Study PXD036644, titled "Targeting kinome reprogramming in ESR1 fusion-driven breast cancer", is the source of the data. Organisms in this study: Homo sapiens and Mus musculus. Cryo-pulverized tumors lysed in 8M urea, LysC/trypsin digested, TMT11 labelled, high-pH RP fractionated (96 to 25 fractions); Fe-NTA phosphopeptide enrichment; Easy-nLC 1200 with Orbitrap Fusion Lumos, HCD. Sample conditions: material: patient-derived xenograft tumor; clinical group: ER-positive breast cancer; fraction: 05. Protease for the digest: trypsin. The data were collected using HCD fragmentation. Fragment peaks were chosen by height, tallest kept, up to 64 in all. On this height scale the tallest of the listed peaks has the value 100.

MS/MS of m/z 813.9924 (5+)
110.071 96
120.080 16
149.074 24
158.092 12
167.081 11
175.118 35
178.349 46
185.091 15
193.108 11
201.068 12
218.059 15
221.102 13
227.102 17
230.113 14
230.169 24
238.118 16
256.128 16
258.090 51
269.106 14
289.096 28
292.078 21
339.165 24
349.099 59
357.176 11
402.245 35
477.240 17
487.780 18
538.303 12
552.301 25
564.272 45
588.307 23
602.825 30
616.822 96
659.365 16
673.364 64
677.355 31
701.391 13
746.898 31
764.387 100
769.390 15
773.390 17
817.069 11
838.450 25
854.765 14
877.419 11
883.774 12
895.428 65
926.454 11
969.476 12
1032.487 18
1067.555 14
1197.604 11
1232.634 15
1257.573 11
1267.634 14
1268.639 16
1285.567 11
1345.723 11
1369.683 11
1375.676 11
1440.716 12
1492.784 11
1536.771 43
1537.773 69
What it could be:
#1 (+229.16)-EK(+229.16)EEEELFPESERPEMLSEQEHMSISGSSAR (good)
Modifications: a TMT 6/10/11-plex tag on the N-terminus and a TMT 6/10/11-plex tag on K2; Chemical formula: C165[13C]8H275N43[15N]2O63S2; Calculated mass: 4064.9349 Da; Precursor mass error: -2.3 ppm; Share of listed intensity explained: 48%; Backbone bonds with an ion: 13 of 30; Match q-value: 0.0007; Neutral mass: 4064.926 Da; Order not shown by the fragments: E1-E4, P9-E19, Q20-E21, G27-A30
Interpreted peaks:
110.071 96 Imm-H
120.080 16 Imm-F
149.074 24 n/a
158.092 12 y1-NH3
167.081 11 n/a
175.118 35 y1
178.349 46 n/a
185.091 15 n/a
193.108 11 n/a
201.068 12 n/a
218.059 15 n/a
221.102 13 n/a
227.102 17 int. PE
230.113 14 n/a
230.169 24 intact tag
238.118 16 n/a
256.128 16 n/a
258.090 51 n/a
269.106 14 int. HM
289.096 28 n/a
292.078 21 n/a
339.165 24 n/a
349.099 59 n/a
357.176 11 n/a
402.245 35 n/a
477.240 17 y5
487.780 18 b4++
538.303 12 n/a
552.301 25 b5++
564.272 45 y6
588.307 23 n/a
602.825 30 n/a
616.822 96 b6++
659.365 16 n/a
673.364 64 b7++
677.355 31 y7
701.391 13 n/a
746.898 31 b8++
764.387 100 y8
769.390 15 n/a
773.390 17 n/a
817.069 11 n/a
838.450 25 n/a
854.765 14 n/a
877.419 11 y9-H2O
883.774 12 n/a
895.428 65 y9
926.454 11 b19+++
969.476 12 n/a
1032.487 18 y10
1067.555 14 n/a
1197.604 11 n/a
1232.634 15 b6
1257.573 11 n/a
1267.634 14 n/a
1268.639 16 n/a
1285.567 11 n/a
1345.723 11 b7
1369.683 11 n/a
1375.676 11 n/a
1440.716 12 n/a
1492.784 11 b8
1536.771 43 n/a
1537.773 69 n/a